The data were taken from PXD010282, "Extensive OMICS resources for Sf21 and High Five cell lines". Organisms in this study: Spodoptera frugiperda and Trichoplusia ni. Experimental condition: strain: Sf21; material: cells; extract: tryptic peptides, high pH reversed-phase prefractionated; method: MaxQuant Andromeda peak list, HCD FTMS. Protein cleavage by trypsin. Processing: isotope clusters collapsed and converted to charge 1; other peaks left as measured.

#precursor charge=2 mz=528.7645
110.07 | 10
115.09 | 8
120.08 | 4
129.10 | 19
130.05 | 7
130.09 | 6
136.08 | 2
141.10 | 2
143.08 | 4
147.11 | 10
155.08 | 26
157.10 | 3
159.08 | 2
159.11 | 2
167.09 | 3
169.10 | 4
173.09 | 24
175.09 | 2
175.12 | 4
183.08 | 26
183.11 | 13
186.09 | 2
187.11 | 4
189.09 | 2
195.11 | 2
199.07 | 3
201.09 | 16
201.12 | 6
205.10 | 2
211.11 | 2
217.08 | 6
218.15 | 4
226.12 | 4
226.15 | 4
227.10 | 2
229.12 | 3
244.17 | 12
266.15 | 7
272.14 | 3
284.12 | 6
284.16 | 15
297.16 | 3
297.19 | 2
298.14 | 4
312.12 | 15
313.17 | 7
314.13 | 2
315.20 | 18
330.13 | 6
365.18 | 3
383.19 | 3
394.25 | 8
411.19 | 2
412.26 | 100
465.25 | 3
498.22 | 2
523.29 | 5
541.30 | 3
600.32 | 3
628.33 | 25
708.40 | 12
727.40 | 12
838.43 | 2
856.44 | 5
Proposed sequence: EAEVSEPPAK (very strong, 99%)
Modified residues: none
Formula: C45H73N11O18
Calculated monoisotopic mass: 1055.5135 Da
Error: +0.9 ppm
Order taken from the database: E1-A2
Interpreted peaks:
- 129.10: y1-H2O+
- 130.09: y1-NH3+
- 141.10: int PA-CO
- 147.11: y1+
- 159.11: int VS-CO
- 169.10: int PA
- 173.09: a2+
- 183.08: b2-H2O+
- 187.11: int VS
- 189.09: int SE-CO
- 195.11: int PP
- 199.07: int SE-H2O
- 201.09: b2+
- 201.12: y2-NH3+
- 211.11: int EV-H2O
- 217.08: int SE
- 218.15: y2+
- 227.10: int EP
- 229.12: int EV
- 266.15: int PPA
- 297.19: y3-H2O+
- 312.12: b3-H2O+
- 314.13: int SEP
- 315.20: y3+
- 330.13: b3+
- 394.25: y4-H2O+
- 411.19: b4-H2O+
- 412.26: y4+
- 498.22: b5-H2O+
- 523.29: y5-H2O+
- 541.30: y5+
- 628.33: y6+
- 727.40: y7+
- 838.43: y8-H2O+
- 856.44: y8+